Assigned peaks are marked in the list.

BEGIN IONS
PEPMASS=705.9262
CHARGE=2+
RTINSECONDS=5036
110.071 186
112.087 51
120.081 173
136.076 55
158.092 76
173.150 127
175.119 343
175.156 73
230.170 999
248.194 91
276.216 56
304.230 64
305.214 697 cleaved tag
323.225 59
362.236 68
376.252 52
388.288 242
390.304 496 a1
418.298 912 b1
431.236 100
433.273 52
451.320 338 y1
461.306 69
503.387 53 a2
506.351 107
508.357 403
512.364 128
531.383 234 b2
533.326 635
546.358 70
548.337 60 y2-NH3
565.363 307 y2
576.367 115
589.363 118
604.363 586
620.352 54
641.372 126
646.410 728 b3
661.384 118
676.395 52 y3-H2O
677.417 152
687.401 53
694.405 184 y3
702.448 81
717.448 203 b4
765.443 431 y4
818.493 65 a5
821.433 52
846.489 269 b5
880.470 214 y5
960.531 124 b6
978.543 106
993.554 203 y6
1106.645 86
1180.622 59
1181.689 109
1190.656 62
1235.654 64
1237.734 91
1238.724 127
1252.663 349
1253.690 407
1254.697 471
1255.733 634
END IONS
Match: [+304.2071]-LLDAENK[+304.2071] (99%)
Modifications: a TMTpro tag on the N-terminus and a TMTpro tag on K7
Molecular formula: C50[13C]14H109N11[15N]4O19
Calculated monoisotopic mass: 1409.8375 Da
Precursor mass error: +0.2 ppm
Explained intensity: 40%
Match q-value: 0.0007
Observed mass: 1409.838 Da
Order not shown by the fragments: none

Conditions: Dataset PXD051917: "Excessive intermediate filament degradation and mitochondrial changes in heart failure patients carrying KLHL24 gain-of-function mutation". The sample was sourced from Homo sapiens. The digesting enzyme was trypsin. Tandem mass spectra were obtained on Orbitrap Exploris 480 by means of HCD fragmentation.